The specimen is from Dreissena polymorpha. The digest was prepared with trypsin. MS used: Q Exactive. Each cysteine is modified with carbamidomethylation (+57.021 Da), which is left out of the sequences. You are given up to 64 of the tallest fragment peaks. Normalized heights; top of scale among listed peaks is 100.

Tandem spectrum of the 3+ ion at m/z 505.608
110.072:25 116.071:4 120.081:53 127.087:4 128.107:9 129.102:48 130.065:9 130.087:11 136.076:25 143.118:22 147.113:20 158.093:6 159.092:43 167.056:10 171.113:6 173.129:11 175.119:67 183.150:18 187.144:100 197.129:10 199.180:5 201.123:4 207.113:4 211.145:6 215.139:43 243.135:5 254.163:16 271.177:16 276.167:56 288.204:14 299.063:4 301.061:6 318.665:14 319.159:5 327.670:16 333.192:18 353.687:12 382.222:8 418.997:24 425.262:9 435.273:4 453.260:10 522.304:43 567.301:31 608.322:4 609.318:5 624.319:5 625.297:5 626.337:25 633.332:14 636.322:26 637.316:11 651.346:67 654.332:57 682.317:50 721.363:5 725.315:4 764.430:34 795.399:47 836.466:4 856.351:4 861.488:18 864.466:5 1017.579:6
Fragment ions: 175.119 = y1+; 288.204 = y2+; 435.273 = y3+; 522.304 = y4+; 651.346 = y5+; 764.430 = y6+; 861.488 = y7+; 254.163 = b2+; 382.222 = b3+; 453.260 = b4+; 567.301 = b5+; 654.332 = b6+; 327.670 = b6++; 864.466 = b8+; 158.093 = y1-NH3+; 271.177 = y2-NH3+; 633.332 = y5-H2O+; 636.322 = b6-H2O+; 637.316 = b6-NH3+; 318.665 = b6-H2O++; 319.159 = b6-NH3++; 425.262 = a4+; 626.337 = a6+; 183.150 = internal PL-CO; 211.145 = internal PL; 215.139 = internal LE-CO; 243.135 = internal LE; 120.081 = F immonium
First choice: RPQANSPLESFIR 0.99
Molecular formula: C66H107N21O20
Theoretical neutral mass: 1513.8001 Da
Bond coverage: 11 of 12
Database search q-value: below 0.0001
Neutral mass: 1513.802 Da
Order not fixed by the main ion series: R1-P2